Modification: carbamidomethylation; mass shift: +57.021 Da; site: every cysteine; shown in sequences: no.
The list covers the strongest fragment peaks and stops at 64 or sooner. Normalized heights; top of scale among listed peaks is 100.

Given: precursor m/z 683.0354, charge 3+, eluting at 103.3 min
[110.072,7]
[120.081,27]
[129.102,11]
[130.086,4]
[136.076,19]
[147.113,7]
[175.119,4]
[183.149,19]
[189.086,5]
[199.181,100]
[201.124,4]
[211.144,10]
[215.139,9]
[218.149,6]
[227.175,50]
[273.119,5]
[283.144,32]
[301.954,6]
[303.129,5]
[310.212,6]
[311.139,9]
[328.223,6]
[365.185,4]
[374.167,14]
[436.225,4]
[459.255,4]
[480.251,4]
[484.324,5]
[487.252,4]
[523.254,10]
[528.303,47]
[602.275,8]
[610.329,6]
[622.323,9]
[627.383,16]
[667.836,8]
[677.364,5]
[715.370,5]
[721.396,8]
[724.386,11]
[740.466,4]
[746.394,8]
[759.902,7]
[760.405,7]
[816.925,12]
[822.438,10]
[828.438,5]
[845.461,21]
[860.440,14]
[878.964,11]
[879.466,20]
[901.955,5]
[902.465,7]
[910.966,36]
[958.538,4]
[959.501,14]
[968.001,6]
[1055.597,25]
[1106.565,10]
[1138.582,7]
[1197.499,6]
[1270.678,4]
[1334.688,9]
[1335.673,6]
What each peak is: 110.072 -> imm(H); 120.081 -> imm(F); 129.102 -> y1-H2O+; 130.086 -> y1-NH3+; 147.113 -> y1+; 189.086 -> int(TS); 199.181 -> a2+; 201.124 -> y2-NH3+; 215.139 -> int(LT); 218.149 -> y2+; 227.175 -> b2+; 273.119 -> int(SNA); 303.129 -> int(TSN); 310.212 -> b3-H2O+; 328.223 -> b3+; 365.185 -> y3+; 374.167 -> int(TSNA); 436.225 -> y4+; 459.255 -> y5-CH4SO+; 480.251 -> y9++; 523.254 -> y5+; 610.329 -> y11++; 622.323 -> y6+; 667.836 -> y12++; 677.364 -> parent-NH3+++; 715.370 -> y13-H2O++; 721.396 -> y7+; 724.386 -> y13++; 759.902 -> y14++; 760.405 -> y14++ isotope; 816.925 -> y15++; 822.438 -> y8+; 828.438 -> b8+; 860.440 -> y16++; 878.964 -> y17-CH4SO++; 879.466 -> y17-CH4SO++ isotope; 901.955 -> y17-H2O++; 902.465 -> y17-H2O++ isotope; 910.966 -> y17++; 959.501 -> y9+; 1106.565 -> y10+; 1270.678 -> y12-CH4SO+; 1334.688 -> y12+
Candidates, best first:
  ILTSNAIDIFHTVVSAM[+15.9949]AK (prob. 0.99)
Modified residues: oxidation on M17
Mass error: +1.2 ppm
Intensity explained: 66%
Cleavages seen: 17 of 18
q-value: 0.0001
Measured neutral mass: 2046.084 Da
Order taken from the database: none

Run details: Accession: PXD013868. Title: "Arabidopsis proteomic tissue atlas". The sample is from Arabidopsis thaliana. Recorded for this sample: strain: Columbia-0; genotype: wild type. The peptides result from digestion with trypsin. Setup: Q Exactive HF, HCD.